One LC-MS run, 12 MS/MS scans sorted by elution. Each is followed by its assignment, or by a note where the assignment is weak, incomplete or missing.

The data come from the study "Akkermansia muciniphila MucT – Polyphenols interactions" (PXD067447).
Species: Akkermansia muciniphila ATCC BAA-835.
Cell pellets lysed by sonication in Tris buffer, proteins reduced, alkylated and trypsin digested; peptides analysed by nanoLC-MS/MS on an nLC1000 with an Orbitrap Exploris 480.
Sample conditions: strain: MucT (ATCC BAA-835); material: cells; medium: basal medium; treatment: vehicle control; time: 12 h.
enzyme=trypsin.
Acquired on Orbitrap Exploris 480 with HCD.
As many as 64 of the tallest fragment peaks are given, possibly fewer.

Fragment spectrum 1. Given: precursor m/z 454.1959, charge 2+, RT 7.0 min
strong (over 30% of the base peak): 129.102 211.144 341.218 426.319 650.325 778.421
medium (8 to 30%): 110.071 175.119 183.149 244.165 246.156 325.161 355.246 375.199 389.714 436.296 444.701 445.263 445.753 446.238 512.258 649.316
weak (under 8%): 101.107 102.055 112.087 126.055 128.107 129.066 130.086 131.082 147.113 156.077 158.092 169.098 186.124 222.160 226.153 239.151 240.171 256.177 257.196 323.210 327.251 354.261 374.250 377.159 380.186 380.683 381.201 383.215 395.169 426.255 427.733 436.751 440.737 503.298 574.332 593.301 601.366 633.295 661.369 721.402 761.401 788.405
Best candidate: no peptide assigned

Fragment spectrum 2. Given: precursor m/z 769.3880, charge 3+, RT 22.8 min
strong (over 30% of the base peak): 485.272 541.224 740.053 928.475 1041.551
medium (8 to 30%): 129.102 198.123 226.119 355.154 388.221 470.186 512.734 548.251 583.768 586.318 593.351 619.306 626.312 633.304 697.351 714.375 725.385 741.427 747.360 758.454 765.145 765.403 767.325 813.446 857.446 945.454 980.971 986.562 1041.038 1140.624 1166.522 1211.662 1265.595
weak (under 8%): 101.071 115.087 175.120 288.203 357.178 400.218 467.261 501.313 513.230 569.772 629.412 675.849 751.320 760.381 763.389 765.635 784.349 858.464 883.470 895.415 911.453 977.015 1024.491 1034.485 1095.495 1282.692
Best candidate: unidentified

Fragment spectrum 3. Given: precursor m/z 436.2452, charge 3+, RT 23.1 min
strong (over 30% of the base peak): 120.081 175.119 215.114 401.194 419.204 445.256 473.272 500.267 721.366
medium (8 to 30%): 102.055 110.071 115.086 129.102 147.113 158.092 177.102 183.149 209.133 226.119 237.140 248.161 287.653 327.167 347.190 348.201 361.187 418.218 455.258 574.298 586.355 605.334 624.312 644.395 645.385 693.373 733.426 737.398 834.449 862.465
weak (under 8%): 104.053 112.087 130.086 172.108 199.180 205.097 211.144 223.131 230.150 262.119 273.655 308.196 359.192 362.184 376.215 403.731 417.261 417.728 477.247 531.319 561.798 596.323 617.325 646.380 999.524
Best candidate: not identified

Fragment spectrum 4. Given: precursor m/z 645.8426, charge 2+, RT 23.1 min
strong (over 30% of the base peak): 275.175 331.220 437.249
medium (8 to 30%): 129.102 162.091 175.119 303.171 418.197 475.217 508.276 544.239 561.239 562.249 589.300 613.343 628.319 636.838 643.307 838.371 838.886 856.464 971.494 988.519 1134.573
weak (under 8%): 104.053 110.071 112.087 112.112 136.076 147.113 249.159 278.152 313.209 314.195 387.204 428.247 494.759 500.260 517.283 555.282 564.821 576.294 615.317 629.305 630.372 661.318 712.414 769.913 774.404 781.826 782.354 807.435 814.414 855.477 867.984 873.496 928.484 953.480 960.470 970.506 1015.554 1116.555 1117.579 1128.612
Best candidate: unassigned

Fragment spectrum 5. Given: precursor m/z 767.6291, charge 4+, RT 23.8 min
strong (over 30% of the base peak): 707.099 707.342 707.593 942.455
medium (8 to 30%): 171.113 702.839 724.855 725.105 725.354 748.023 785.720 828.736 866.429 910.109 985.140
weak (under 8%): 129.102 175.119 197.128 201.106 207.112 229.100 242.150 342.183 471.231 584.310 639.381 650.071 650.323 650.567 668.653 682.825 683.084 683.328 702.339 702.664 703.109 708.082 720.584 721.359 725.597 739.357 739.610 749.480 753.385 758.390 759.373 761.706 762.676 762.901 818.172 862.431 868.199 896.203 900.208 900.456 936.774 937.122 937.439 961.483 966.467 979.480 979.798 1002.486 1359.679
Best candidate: unassigned

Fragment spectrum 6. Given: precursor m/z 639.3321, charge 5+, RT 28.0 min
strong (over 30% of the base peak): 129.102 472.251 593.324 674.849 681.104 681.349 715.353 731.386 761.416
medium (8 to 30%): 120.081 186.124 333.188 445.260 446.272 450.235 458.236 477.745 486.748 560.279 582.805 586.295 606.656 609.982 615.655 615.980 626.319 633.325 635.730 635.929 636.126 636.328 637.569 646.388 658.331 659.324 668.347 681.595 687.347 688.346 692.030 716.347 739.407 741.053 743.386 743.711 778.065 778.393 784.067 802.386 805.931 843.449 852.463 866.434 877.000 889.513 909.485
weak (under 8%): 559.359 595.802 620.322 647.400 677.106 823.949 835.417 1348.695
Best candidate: unassigned

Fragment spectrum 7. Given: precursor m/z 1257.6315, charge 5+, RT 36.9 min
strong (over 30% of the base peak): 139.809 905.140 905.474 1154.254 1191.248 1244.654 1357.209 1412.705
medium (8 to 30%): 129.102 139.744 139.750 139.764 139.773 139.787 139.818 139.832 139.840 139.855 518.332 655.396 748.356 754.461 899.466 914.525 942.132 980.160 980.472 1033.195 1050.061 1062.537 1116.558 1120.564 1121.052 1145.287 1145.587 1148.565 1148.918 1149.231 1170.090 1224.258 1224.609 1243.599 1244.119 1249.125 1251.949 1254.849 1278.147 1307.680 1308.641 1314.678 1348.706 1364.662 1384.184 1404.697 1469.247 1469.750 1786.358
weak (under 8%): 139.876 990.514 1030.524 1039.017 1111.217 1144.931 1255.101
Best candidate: not identified

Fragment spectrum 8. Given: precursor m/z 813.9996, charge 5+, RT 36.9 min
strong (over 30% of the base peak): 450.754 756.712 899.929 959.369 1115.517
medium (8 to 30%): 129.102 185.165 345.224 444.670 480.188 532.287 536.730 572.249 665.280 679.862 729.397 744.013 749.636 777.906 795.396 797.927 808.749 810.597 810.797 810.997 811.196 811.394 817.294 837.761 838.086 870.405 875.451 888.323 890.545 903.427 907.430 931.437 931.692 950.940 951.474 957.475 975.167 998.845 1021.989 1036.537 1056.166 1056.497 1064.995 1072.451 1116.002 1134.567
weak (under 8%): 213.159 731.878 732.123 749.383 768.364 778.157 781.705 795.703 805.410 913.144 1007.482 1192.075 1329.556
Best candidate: none found

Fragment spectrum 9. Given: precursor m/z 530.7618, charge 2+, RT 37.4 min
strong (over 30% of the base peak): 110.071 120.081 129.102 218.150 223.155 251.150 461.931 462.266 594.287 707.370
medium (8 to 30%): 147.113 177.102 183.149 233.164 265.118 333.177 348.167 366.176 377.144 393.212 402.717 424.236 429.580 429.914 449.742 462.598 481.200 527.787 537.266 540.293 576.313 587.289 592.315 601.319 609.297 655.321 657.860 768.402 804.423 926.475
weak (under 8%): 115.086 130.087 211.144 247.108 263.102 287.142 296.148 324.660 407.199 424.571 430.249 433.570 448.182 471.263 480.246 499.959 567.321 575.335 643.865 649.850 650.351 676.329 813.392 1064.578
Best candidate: EYLDFFAR
How sure: 0.60
Fragment annotation:
ion	m/z
y4	540.293
y5	655.321
y6	768.402
a2	265.118
imm F	120.081
Likely co-fragmented peptide: HIDDKGFIKFLPLGGFDAK/4 at m/z 530.29, with y1 147.113, y2 218.150, b2 251.150, y3 333.177, b3 366.176, y4 480.246, y5 537.266, y6 594.287, b5 609.297, y7 707.370, y8 804.423, b7 813.392, b8 926.475, y10 1064.578

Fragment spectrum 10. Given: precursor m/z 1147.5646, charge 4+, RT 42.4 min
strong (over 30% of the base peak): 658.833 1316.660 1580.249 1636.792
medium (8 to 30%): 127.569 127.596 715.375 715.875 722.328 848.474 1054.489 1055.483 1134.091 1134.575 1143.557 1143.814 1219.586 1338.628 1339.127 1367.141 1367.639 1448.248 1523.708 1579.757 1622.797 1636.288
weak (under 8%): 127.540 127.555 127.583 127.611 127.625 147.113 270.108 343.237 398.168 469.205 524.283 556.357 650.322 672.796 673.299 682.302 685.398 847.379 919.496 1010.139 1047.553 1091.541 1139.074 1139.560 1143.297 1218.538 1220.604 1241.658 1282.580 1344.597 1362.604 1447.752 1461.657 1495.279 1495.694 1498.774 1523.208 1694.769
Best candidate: no peptide assigned

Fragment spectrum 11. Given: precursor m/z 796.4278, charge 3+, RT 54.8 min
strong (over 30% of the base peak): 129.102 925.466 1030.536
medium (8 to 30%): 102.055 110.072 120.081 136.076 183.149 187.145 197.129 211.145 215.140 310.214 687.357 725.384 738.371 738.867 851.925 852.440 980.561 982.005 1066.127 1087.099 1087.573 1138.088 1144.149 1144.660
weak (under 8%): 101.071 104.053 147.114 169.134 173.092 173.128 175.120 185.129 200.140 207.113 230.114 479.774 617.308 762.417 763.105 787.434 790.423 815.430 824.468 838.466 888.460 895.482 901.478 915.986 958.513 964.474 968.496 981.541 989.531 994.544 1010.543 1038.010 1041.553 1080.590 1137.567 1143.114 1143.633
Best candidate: LTLPIFNLLECGDRNVEATLR
How sure: 0.90
Modifications: none | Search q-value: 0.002
Fragment annotation:
ion	m/z
y1	175.120
y8++	479.774
y11++	617.308
y13++	738.371
y15++	851.925
y16++	925.466
y17++	982.005
y18++	1030.536
y18+++	687.357
b2	215.140
b2-H2O	197.129
b3-H2O	310.214
b19-H2O++	1041.553
a2	187.145
p-H2O+++	790.423
imm E	102.055
imm F	120.081
y13++ 13C	738.867

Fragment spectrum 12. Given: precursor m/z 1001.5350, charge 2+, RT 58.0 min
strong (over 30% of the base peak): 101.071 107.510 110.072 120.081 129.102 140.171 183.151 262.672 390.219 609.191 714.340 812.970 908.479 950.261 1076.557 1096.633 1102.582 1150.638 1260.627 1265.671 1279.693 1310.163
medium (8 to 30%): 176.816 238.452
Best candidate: not identified